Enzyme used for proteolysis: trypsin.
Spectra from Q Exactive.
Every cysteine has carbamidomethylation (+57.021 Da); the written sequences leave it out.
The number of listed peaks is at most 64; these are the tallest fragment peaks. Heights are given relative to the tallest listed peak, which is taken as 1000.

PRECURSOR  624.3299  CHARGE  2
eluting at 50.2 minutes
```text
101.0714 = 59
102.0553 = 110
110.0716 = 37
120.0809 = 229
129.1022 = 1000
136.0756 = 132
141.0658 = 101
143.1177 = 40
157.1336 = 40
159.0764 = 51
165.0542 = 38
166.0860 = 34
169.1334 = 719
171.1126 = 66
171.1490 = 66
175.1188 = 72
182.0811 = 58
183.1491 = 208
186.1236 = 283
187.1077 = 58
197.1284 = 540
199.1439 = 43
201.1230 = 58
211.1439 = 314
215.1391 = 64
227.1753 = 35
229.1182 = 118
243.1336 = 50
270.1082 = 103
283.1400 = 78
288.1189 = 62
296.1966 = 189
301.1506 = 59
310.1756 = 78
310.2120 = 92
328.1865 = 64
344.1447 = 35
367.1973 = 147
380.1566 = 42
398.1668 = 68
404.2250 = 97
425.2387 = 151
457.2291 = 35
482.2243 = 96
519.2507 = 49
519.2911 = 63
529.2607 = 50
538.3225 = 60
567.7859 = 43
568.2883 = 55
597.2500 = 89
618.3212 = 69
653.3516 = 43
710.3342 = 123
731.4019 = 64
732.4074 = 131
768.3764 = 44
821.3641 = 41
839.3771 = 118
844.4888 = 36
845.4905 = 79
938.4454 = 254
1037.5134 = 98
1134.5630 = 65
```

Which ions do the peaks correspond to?
y1 +Y = 182.08 | y2 +K = 310.18 | y3 +G = 367.20 | y4 +D = 482.22 | y5 +D = 597.25 | y6 +L = 710.33 | y7 +E = 839.38 | y8 +V = 938.45 | y9 +V = 1037.51 | y10 +P = 1134.56 | y10^2+ = 567.79 | b2 +IP = 211.14 | b3 +V = 310.21 | b5 +VE = 538.32 | y7-18 = 821.36 | a2 = 183.15 | int. PVV = 296.20 | int. DGK = 301.15 | int. VVE = 328.19 | int. LDD = 344.14 | int. PVVE = 425.24 | int. VELD = 457.23 | int. PVVELD = 653.35 | Imm-E = 102.06 | Imm-Y = 136.08 | y10^2+ isotope = 568.29

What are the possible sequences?
IPVVELDDGKY (99%)

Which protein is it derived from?
Probable glutathione S-transferase (Synpcc7942_2139, Q31LA0), residues 53 to 63.

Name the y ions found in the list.
y1, y2, y3, y4, y5, y6, y7, y8, y9 and y10.

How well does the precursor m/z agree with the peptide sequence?
The computed m/z is 624.3295; the error is therefore +0.6 ppm.

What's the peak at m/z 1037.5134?
The ion y9 gives the peak at m/z 1037.5134; it corresponds to the last 9 residues (VVELDDGKY), charge 1+.